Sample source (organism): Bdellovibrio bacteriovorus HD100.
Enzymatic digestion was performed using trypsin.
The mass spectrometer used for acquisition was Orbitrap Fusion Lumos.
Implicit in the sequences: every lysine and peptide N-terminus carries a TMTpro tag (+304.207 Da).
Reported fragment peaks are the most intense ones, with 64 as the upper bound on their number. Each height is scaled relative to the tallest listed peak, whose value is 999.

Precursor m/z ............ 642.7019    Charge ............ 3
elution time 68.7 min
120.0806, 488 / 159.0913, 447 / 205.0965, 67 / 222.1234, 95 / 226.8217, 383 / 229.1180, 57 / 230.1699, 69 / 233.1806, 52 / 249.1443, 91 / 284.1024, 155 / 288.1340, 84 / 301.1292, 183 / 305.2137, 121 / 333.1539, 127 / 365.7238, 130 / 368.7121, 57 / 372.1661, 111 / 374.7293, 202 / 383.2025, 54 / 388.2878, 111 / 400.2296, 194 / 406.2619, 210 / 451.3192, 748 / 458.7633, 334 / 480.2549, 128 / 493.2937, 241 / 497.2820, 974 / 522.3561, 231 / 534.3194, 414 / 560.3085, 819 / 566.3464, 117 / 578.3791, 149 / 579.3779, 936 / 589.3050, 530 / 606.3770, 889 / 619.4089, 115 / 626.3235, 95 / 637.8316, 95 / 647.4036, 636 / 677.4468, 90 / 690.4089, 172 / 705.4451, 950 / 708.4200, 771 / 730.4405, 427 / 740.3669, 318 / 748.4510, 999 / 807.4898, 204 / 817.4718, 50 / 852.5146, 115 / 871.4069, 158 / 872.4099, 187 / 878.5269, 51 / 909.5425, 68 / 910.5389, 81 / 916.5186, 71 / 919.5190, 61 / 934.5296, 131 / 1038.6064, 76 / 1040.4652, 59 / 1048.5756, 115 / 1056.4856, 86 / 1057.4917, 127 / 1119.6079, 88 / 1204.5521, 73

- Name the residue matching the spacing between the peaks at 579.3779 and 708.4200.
  The spacing of 129.0421 matches glutamate (E), whose residue mass is 129.0426.

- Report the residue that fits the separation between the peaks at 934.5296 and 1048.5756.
  They sit 114.0460 apart, and that matches asparagine (N) (residue mass 114.0429).

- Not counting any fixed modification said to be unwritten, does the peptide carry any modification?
  No modifications to list.

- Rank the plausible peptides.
  TQLTWNAVEGAK (confidence 99%)

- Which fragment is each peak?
  y1 (451.3192), y2 (522.3561), y3 (579.3779), y4 (708.4200), y5 (807.4898), y6 (878.5269), b1 (406.2619), b2 (534.3194), b3 (647.4036), b4 (748.4510), b5 (934.5296), b6 (1048.5756), b7 (1119.6079), y4-H2O (690.4089), b4-H2O (730.4405), b5-H2O (916.5186), a3 (619.4089), internal-VE (229.1180), internal-TW (288.1340), internal-WN (301.1292), internal-WNA (372.1661), W immonium (159.0913), whole tag (305.2137)
Likely interfering peptide: TSLVFGQM(ox)NEPPGAR, 3+, precursor 642.00. Ions: y4 (400.2296), b2 (493.2937), y5 (497.2820), b3 (606.3770), y6 (626.3235), b4 (705.4451), y7 (740.3669), b5 (852.5146)